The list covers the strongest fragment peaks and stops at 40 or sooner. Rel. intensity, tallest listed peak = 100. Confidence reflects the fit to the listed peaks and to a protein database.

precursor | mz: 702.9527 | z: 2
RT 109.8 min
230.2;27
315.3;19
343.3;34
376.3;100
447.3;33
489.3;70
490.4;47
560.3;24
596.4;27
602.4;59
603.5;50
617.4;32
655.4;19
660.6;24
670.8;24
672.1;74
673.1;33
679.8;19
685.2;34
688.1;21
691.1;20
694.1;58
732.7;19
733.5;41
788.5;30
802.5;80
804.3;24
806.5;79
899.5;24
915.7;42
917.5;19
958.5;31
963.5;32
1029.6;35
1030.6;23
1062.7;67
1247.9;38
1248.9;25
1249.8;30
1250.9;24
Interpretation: [TMT6plex]-LFLGQGLAK[TMT6plex]
Probability correct: 99%
Formula: C61[13C]8H115N13[15N]2O15
Theoretical neutral mass: 1403.8906 Da
Intensity explained: 42%
Backbone bonds with an ion: 8 of 8
Measured neutral mass: 1403.891 Da
Order taken from the database: none
Matched peaks: 376.3 [y1] | 447.3 [y2] | 560.3 [y3] | 617.4 [y4] | 802.5 [y6] | 915.7 [y7] | 1062.7 [y8] | 343.3 [b1] | 660.6 [b4] | 788.5 [b5] | 958.5 [b7] | 1029.6 [b8] | 315.3 [a1] | 694.1 [precursor-H2O++] | 1030.6 [b8 isotope]

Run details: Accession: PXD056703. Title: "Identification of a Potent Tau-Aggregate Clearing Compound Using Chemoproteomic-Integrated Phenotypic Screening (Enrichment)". Sample: Homo sapiens. Enzyme: trypsin. Acquired on Orbitrap Fusion Lumos with CID. The fragment scans are low resolution (about ±0.5 m/z).